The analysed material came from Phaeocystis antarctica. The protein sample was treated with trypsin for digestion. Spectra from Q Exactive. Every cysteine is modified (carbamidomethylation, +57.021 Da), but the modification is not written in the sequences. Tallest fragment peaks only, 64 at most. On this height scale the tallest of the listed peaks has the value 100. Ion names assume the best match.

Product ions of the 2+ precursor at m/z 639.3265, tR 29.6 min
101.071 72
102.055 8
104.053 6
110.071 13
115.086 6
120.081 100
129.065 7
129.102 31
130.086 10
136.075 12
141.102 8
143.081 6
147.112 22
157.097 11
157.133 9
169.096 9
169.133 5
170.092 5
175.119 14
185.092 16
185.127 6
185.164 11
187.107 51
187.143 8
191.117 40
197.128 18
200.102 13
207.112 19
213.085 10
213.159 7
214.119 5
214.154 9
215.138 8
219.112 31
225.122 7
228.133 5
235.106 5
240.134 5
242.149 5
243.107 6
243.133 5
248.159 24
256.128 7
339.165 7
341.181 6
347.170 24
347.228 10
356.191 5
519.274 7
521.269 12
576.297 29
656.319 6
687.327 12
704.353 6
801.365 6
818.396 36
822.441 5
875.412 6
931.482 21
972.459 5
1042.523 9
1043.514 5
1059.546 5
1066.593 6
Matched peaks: 147.112 is y1, 248.159 is y2, 347.228 is y3, 519.274 is y5, 576.297 is y6, 704.353 is y7, 818.396 is y8, 931.482 is y9, 1059.546 is y10, 219.112 is b2, 347.170 is b3, 129.102 is y1-18, 130.086 is y1-17, 687.327 is y7-17, 801.365 is y8-17, 521.269 is y10-18^2, 191.117 is a2, 200.102 is AQ internal, 214.154 is QL-28 internal, 228.133 is LN internal, 242.149 is QL internal, 243.107 is NQ internal, 356.191 is QLN internal, 101.071 is Imm-Q, 120.081 is Imm-F
Top candidate: FAQLNQGGDVTK
Match probability: 0.99
Modifications: none
Molecular formula: C55H88N16O19
Error: -2.1 ppm
Matched intensity: 60%
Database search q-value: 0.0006
Protein: C-CAP/cofactor C-like domain-containing protein (PANT1444_LOCUS18842, A0A7S0I044)
Protein positions: 41-52
Taxon: Phaeocystis antarctica
Neutral mass: 1276.638 Da
Peptide ends: one end was not made by the enzyme
Order not fixed by the main ion series: F1-A2, G8-D9